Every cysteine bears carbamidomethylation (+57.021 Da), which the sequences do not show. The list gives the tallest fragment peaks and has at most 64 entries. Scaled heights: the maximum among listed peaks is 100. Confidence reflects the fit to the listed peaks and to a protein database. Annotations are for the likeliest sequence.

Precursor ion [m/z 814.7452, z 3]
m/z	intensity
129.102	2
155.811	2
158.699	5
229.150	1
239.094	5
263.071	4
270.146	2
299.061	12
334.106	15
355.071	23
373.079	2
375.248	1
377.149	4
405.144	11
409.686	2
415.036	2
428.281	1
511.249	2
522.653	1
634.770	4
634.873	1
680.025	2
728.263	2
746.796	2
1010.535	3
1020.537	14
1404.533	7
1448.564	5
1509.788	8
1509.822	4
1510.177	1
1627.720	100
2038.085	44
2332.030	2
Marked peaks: 1509.82 (y15), 2038.09 (y21), 263.07 (b2 +DM[Oxidation]), 334.11 (b3 +A), 405.14 (b4 +A), 129.10 (y1-H2O), 1010.54 (y21-H2O^2+), 377.15 (a4), 270.15 (internal APT)
Peptide matches:
1. DM[Oxidation]AAPGTSSVPAPTAGNAEKLEIAK (prob. 60%)
2. other (prob. 40%)

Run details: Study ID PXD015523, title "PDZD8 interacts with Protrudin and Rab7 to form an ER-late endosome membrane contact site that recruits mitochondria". Sample species: Homo sapiens. Conditions of this sample: strain: HCT116; material: cells; treatment: DSP crosslinking; extract: immunoprecipitation, on-bead tryptic digest. The digest was prepared with trypsin. The spectra were recorded on Q Exactive Plus. Fragment m/z values are singly charged equivalents where a charge could be assigned, and as recorded otherwise.